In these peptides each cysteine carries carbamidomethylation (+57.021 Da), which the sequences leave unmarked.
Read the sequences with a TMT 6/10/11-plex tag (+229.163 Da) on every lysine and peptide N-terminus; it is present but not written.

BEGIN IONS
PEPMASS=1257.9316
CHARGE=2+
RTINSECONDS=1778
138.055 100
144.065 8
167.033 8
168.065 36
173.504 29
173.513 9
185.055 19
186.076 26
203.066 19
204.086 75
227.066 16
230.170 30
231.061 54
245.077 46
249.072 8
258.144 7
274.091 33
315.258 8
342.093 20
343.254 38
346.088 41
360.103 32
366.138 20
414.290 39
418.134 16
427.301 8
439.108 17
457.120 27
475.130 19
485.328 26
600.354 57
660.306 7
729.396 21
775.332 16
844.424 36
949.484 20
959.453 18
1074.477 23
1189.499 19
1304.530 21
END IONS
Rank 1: LAADEDDDDDDEEDDDEDDD
Confidence: 0.99
Close rivals: nothing close
Modifications: only the fixed ones
Calculated mass: 2513.8524 Da
Intensity explained: 48%
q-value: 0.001
Protein: Nucleophosmin (NPM1, P06748)
Position in protein: 158-177
Species: Homo sapiens
Cleavage: one end was not made by the enzyme
Peak identities:
249.072,y2 +DD
343.254,b1 +L
414.290,b2 +A
485.328,b3 +A
600.354,b4 +D
729.396,b5 +E
844.424,b6 +D
959.453,b7 +D
1074.477,b8 +D
1189.499,b9 +D
1304.530,b10 +D
231.061,y2-H2O
346.088,y3-H2O
475.130,y4-H2O
315.258,a1
342.093,int(DED-H2O)
360.103,int(DED)
230.170,intact tag

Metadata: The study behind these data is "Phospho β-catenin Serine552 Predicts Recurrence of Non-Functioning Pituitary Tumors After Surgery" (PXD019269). Species: Homo sapiens. Conditions of this sample: material: pituitary tumour tissue; clinical group: non-functioning pituitary tumour; extract: TiO2 phosphopeptide enrichment; tmt channels: non-invasive/non-recurrent (126), invasive (127, 129), recurrent (130); fraction: bRPLC fraction 11. The peptides result from digestion with trypsin. MS2 spectra: HCD, acquired on LTQ Orbitrap.